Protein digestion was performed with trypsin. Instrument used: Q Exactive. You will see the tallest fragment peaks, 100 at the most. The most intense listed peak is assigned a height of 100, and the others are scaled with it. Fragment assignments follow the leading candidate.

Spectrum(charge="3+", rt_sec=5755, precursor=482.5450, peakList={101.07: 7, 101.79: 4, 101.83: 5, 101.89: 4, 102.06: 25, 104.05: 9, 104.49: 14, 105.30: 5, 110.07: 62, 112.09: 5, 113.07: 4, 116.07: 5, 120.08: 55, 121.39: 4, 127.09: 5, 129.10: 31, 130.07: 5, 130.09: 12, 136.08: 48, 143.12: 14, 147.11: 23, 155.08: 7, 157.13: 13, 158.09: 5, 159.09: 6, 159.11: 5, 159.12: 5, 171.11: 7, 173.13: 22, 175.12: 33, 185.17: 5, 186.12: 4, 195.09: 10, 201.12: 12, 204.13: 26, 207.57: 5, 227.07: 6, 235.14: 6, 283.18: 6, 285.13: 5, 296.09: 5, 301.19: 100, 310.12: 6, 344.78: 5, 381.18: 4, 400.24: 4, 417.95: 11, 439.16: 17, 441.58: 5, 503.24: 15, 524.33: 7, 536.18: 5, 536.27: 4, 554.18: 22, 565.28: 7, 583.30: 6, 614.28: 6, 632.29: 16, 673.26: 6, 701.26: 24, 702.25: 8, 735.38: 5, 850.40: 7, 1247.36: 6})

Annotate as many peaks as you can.
147.11  y1 +K
204.13  y2 +G
301.19  y3 +P
503.24  y5 +SD
632.29  y6 +E
310.12  b3 +DGH
439.16  b4 +E
554.18  b5 +D
701.26  b6 +F
129.10  y1-H2O
130.09  y1-NH3
186.12  y2-H2O
283.18  y3-H2O
614.28  y6-H2O
536.18  b5-H2O
673.26  a6
127.09  int PG-CO
155.08  int PG
195.09  int GH
102.06  imm E
110.07  imm H
120.08  imm F

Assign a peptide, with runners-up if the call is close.
DGHEDFLESDPGK
Confidence: very strong

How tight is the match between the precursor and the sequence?
Referenced to the computed m/z of 482.5442, the error is +1.7 ppm.